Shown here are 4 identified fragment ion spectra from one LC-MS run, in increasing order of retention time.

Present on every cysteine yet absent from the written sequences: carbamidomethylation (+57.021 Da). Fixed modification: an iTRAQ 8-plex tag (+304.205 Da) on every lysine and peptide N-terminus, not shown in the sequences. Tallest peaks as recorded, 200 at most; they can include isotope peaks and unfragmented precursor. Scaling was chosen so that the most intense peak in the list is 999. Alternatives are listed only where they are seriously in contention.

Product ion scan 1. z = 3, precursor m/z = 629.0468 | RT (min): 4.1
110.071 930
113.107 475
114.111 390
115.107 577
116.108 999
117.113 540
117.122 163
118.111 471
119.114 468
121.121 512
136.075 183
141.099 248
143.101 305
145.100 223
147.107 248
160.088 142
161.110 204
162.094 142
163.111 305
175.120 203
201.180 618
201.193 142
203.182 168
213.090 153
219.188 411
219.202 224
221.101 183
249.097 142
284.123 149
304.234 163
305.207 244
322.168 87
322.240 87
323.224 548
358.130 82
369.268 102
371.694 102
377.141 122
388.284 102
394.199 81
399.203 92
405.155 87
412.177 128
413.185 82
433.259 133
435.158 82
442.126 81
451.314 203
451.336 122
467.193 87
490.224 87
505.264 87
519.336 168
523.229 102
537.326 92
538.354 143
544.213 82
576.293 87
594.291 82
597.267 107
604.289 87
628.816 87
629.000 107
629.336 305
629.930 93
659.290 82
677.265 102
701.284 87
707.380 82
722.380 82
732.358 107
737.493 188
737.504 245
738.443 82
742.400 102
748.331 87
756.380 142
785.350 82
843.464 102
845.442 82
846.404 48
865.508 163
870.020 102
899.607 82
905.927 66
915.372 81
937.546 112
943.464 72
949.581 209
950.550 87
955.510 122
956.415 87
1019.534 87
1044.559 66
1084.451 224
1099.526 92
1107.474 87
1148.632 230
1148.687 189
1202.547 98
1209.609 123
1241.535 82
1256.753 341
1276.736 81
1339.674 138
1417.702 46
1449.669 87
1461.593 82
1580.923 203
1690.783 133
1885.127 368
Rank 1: KPDAQAGASK
Conf.: 90%
Calculated mass: 1884.1197 Da
Precursor mass error: -0.6 ppm
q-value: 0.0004
Organism: Arachis hypogaea
Peak labels:
451.314,y1
538.354,y2
865.508,y6
433.259,y6(2+)
1148.632,y9
737.504,b1
949.581,b3
1148.687,b5
1276.736,b7
1885.127,parent
113.107,reporter
114.111,reporter
115.107,reporter
116.108,reporter
117.113,reporter
117.122,reporter
118.111,reporter
119.114,reporter
121.121,reporter

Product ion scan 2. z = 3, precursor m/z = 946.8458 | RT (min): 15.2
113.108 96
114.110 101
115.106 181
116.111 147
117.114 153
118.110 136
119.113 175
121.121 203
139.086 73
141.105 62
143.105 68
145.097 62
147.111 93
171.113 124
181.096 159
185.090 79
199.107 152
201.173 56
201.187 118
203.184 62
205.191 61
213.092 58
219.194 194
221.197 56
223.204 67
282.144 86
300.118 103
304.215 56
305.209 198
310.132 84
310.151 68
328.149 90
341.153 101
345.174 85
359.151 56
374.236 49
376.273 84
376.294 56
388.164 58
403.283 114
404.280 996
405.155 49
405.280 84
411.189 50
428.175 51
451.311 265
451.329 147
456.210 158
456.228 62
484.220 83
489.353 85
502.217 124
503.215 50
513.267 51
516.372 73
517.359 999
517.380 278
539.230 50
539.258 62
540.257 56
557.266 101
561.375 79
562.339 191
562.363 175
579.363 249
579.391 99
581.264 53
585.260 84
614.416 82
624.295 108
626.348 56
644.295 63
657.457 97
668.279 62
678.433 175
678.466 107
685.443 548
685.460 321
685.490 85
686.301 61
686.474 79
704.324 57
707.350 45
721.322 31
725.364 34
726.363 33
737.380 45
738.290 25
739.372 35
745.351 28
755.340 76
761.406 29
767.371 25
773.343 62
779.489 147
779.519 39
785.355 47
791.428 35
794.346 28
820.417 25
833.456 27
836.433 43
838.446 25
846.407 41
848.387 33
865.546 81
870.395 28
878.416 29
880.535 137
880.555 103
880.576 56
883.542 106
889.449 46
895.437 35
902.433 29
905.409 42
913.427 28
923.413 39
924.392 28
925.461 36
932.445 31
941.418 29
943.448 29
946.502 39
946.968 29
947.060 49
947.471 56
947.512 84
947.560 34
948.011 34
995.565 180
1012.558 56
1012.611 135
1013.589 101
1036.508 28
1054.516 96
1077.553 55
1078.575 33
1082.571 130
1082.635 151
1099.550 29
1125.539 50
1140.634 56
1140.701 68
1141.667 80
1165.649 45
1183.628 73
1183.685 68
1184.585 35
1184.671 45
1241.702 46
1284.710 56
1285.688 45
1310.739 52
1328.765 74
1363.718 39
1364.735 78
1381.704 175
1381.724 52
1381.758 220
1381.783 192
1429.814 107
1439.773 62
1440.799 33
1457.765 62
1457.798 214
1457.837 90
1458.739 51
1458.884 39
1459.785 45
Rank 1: VLPAPTEQTSEPTTSDTTVQK
Conf.: 99%
Calculated mass: 2837.5120 Da
Precursor mass error: +1.3 ppm
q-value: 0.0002
Organism: Arachis hypogaea
Peak labels:
451.311,y1
579.363,y2
678.433,y3
779.489,y4
880.535,y5
995.565,y6
1183.628,y8
1284.710,y9
1381.758,y10
1077.553,y17(2+)
404.280,b1
517.359,b2
614.416,b3
685.460,b4
883.542,b6
1012.611,b7
1140.634,b8
1241.702,b9
1457.765,b11
562.339,y2-NH3
1165.649,y8-H2O
1363.718,y10-H2O
1364.735,y10-NH3
865.546,b6-H2O
1310.739,b10-H2O
1439.773,b11-H2O
657.457,a4
328.149,int. PTE
359.151,int. TEQ
456.210,int. PTEQ
624.295,int. PAPTEQ
305.209,tag ion
113.108,reporter
114.110,reporter
115.106,reporter
116.111,reporter
117.114,reporter
118.110,reporter
119.113,reporter
121.121,reporter
405.280,b1 13C

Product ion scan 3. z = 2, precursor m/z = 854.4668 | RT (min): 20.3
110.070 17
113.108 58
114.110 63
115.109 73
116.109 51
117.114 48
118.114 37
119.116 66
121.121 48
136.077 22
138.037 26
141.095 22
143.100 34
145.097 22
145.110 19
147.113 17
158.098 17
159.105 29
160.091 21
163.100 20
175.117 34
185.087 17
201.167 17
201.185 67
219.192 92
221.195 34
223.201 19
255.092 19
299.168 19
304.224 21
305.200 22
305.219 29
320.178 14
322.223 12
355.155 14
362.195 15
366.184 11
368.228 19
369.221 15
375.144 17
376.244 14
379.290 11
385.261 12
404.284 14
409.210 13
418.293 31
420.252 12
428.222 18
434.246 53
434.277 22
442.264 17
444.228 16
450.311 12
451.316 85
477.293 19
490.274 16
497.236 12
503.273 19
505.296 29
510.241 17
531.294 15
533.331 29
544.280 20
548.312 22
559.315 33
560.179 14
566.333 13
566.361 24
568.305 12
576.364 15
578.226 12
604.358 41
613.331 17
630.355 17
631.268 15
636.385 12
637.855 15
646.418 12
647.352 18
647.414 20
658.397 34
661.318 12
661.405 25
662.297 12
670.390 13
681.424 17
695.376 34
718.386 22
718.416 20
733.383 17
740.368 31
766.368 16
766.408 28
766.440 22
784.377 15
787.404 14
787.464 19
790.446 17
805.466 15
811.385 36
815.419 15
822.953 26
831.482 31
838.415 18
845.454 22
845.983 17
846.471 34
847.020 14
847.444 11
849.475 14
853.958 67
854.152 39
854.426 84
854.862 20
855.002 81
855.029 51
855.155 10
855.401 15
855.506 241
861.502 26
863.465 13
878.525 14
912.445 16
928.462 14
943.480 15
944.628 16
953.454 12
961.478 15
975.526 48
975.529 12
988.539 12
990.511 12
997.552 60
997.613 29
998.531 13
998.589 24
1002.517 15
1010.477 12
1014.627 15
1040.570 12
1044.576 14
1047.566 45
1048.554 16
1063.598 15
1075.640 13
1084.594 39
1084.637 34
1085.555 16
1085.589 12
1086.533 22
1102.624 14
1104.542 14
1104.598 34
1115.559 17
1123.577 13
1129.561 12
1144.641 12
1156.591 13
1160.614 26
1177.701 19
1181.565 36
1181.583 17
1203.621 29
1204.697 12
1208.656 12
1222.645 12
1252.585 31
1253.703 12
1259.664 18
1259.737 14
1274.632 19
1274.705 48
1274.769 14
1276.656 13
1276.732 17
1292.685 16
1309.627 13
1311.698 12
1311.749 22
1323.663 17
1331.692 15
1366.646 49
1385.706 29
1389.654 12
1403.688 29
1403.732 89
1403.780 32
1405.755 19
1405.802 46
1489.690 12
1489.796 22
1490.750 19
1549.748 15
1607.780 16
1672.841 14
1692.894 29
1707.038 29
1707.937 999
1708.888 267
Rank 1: EAVENAELYPIR
Conf.: 90%
Calculated mass: 1706.9146 Da
Precursor mass error: +2.6 ppm
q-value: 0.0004
Peak labels:
175.117,y1
385.261,y3
548.312,y4
661.405,y5
790.446,y6
975.526,y8
1203.621,y10
434.246,b1
505.296,b2
604.358,b3
847.444,b5
1160.614,b8
1323.663,b9
368.228,y3-NH3
531.294,y4-NH3
544.280,y9-NH3(2+)
1403.688,b10-NH3
477.293,a2
576.364,a3
845.454,parent-H2O(2+)
136.077,imm. Y
113.108,reporter
114.110,reporter
115.109,reporter
116.109,reporter
117.114,reporter
118.114,reporter
119.116,reporter
121.121,reporter

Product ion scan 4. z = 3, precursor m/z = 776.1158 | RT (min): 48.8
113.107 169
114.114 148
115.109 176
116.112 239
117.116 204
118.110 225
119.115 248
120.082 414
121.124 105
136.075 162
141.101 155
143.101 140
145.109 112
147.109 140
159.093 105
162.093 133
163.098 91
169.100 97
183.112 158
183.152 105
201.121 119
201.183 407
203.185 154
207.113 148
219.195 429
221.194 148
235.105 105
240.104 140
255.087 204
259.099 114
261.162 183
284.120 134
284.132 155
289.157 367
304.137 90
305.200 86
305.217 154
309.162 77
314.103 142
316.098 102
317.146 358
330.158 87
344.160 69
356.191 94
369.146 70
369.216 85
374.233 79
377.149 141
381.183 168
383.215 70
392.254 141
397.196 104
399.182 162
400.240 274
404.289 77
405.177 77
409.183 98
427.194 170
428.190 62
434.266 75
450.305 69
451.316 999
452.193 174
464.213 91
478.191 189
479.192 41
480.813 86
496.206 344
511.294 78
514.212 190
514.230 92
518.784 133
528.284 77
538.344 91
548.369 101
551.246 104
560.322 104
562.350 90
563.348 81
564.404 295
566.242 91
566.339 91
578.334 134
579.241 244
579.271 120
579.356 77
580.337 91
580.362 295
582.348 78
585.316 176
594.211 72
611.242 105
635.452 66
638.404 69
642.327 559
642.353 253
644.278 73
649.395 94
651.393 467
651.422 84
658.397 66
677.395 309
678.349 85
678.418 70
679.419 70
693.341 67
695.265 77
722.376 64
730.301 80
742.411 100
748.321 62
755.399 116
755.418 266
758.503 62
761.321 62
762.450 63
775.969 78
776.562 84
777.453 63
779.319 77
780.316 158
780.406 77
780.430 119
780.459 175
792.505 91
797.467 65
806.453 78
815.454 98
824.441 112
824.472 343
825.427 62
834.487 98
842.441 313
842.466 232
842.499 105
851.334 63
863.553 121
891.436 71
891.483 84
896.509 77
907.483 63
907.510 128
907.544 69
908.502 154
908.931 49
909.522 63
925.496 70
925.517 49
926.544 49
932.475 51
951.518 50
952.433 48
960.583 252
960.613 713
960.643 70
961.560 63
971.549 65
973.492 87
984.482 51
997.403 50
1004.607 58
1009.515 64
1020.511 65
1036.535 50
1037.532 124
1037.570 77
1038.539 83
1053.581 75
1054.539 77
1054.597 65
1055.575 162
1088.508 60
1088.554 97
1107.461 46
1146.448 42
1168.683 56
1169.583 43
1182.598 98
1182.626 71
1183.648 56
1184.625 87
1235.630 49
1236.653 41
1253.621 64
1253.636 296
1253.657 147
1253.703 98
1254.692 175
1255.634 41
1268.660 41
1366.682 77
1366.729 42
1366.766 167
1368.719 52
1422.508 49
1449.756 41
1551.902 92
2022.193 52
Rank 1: SWVFTEQALPADLLK
Conf.: 99%
Calculated mass: 2325.3194 Da
Precursor mass error: +2.7 ppm
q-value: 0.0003
Peak labels:
451.316,y1
564.404,y2
792.505,y4
863.553,y5
960.613,y6
480.813,y6(2+)
578.334,b2
677.395,b3
824.472,b4
925.517,b5
1054.539,b6
1182.598,b7
1253.657,b8
1366.729,b9
560.322,b2-H2O
806.453,b4-H2O
907.510,b5-H2O
1036.535,b6-H2O
1235.630,b8-H2O
649.395,a3
159.093,imm. W
113.107,reporter
114.114,reporter
115.109,reporter
116.112,reporter
117.116,reporter
118.110,reporter
119.115,reporter

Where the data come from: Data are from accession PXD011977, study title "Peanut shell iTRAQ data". This sample is of Arachis hypogaea origin. Recorded for this sample: run type: fraction series; material: shell; extract: high-pH reversed-phase peptide fraction; itraq channels: mixed treatment conditions. For digestion, trypsin was used. Data acquired on TripleTOF 5600.